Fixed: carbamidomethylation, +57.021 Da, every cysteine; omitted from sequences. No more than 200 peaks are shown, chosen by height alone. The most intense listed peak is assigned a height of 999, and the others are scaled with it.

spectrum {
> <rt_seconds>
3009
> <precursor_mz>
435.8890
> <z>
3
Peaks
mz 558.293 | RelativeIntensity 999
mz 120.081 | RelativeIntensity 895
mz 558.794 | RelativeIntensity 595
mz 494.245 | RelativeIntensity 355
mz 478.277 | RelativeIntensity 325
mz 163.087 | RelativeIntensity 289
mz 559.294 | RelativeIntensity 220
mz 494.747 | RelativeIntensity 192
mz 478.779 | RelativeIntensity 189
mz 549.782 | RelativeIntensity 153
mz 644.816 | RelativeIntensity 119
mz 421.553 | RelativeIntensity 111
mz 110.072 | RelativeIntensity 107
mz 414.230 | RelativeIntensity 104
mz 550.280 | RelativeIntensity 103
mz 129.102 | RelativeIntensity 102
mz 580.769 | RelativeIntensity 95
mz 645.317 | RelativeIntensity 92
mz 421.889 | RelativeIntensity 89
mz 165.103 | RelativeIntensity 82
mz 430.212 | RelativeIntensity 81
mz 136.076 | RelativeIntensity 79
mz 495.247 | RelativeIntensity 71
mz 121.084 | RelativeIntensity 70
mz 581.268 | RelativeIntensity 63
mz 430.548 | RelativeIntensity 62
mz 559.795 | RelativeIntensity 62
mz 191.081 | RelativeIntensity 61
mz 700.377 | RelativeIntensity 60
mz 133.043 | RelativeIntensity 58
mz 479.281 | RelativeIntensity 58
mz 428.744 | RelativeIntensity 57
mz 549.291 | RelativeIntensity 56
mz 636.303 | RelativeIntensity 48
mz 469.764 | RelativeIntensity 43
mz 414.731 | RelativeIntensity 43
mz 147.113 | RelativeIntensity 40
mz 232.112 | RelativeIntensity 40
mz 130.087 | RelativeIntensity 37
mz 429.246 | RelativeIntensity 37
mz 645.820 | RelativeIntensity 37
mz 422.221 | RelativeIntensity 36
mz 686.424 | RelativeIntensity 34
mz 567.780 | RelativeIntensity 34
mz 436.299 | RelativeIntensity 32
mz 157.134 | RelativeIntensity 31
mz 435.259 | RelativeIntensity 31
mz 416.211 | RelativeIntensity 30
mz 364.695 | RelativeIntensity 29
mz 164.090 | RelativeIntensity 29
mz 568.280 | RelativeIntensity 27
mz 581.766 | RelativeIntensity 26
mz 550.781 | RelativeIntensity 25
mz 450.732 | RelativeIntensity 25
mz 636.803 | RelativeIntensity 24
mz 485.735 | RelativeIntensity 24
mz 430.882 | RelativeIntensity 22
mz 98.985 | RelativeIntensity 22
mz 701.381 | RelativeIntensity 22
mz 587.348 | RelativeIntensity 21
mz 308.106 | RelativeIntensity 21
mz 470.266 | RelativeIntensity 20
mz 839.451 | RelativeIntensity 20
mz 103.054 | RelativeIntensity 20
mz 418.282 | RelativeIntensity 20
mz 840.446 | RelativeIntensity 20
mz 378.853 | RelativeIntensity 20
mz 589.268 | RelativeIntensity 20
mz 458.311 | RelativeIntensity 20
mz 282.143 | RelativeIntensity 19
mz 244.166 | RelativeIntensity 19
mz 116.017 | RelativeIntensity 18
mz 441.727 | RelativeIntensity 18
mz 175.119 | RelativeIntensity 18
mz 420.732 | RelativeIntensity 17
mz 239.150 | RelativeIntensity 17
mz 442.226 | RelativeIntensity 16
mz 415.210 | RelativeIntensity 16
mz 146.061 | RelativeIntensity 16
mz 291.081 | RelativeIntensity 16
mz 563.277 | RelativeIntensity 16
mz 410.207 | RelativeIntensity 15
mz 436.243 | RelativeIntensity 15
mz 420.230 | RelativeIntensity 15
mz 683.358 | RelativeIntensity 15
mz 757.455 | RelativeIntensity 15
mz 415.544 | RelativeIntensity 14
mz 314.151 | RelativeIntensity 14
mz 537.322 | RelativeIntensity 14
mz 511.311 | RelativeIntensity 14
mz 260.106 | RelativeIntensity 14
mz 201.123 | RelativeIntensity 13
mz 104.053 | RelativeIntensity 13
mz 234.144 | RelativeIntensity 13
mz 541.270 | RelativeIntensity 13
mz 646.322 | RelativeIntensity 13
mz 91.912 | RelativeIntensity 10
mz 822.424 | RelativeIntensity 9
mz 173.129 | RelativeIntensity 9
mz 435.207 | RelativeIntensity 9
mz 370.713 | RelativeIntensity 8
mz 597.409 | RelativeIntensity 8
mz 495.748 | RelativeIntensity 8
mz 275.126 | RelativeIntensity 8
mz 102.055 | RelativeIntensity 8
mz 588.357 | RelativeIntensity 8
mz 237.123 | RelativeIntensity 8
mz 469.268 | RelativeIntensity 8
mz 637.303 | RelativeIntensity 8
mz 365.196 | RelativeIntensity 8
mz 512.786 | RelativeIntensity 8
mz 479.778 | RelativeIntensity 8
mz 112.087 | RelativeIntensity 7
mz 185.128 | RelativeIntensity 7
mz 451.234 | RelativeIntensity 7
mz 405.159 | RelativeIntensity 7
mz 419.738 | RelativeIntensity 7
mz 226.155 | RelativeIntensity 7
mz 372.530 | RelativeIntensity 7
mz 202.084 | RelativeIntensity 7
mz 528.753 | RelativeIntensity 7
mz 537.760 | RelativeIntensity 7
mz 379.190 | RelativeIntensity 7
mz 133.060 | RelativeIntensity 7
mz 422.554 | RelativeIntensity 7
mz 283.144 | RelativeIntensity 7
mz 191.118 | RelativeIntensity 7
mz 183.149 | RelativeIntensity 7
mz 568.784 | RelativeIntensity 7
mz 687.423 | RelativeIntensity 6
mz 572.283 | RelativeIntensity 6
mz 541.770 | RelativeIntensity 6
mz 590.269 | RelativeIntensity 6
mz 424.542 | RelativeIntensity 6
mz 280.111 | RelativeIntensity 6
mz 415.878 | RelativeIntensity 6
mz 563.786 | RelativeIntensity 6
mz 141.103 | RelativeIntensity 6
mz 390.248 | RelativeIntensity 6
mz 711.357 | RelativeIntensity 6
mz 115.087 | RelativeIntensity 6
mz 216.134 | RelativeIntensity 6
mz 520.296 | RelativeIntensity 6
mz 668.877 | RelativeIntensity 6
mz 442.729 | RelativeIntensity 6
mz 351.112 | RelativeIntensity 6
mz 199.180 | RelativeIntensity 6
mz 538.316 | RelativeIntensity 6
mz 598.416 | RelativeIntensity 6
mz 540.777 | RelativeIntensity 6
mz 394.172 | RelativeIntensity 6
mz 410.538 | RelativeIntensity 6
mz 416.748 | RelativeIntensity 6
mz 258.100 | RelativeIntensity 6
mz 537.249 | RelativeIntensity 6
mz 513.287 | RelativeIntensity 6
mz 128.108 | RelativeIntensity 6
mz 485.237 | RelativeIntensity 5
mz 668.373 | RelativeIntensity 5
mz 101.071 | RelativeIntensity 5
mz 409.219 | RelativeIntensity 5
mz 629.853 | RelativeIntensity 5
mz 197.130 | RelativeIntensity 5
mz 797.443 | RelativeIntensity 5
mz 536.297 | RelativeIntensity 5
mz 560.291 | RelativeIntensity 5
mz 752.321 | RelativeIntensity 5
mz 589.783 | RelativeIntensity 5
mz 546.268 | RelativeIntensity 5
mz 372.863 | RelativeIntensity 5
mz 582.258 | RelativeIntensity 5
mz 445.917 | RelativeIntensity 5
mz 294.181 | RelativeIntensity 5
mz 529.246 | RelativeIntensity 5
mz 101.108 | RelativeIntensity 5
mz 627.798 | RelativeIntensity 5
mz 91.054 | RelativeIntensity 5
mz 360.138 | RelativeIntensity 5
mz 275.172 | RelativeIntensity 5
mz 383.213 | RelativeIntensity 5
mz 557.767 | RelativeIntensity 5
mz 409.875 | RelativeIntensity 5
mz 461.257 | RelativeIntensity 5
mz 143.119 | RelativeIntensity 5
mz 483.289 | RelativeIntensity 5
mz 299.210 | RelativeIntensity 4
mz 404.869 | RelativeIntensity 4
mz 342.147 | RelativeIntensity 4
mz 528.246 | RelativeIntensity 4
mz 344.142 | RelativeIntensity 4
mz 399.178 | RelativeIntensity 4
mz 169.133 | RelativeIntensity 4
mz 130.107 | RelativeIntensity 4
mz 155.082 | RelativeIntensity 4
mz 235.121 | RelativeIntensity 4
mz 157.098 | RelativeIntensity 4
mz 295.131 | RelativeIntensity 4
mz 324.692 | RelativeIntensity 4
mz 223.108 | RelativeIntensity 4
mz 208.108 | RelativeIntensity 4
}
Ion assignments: y(1) 147.11, y(2) 234.14, y(3) 390.25, y(5) 700.38, y(6)++ 428.74, y(7)++ 478.28, y(8)++ 558.29, y(8)+++ 372.53, b(1) 191.08, b(2) 351.11, y(1)-H2O 129.10, y(1)-NH3 130.09, y(2)-H2O 216.13, y(5)-NH3 683.36, y(6)-NH3 839.45, y(6)-H2O++ 419.74, y(6)-NH3++ 420.23, y(7)-H2O++ 469.27, y(7)-NH3++ 469.76, y(8)-H2O++ 549.29, y(8)-NH3++ 549.78, b(4)-NH3++ 295.13, b(5)-NH3 752.32, b(7)-NH3++ 528.25, a(1) 163.09, parent-NH3+++ 430.21, internal-CV-CO 232.11, internal-CV 260.11, imm K 101.11, imm R-NH3 112.09, imm F 120.08, imm C(cam) 133.04, imm Y 136.08, imm F M+1 121.08, y(1)-H2O M+1 130.11, a(1) M+1 164.09, y(8)+++ M+1 372.86, y(6)++ M+1 429.25, parent-NH3+++ M+1 430.55, parent-NH3+++ M+2 430.88, y(7)-NH3++ M+1 470.27, y(7)++ M+1 478.78, y(7)++ M+2 479.28, y(8)-NH3++ M+1 550.28, y(8)-NH3++ M+2 550.78, y(8)++ M+1 558.79, y(8)++ M+2 559.29, y(8)++ M+3 559.80, y(5) M+1 701.38, y(6)-NH3 M+1 840.45
Proposed peptide: (+43.01)-FCVRYFRSK (secure)
Modified residues: carbamylation on the N-terminus | Molecular formula: C59H88N18O14S | Calculated mass: 1304.6448 Da | Matched intensity: 62% | Bond coverage: 7 of 8 | Order not fixed by the main ion series: Y5-F6

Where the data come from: The biological source of the sample is Homo sapiens. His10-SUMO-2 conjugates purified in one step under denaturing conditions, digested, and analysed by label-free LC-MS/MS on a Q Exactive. The sample: strain: U2OS; treatment: hydroxyurea; time: 24 h; extract: His10-SUMO-2 conjugate purification (denaturing). The proteins had been digested by trypsin. Ions fragmented via HCD.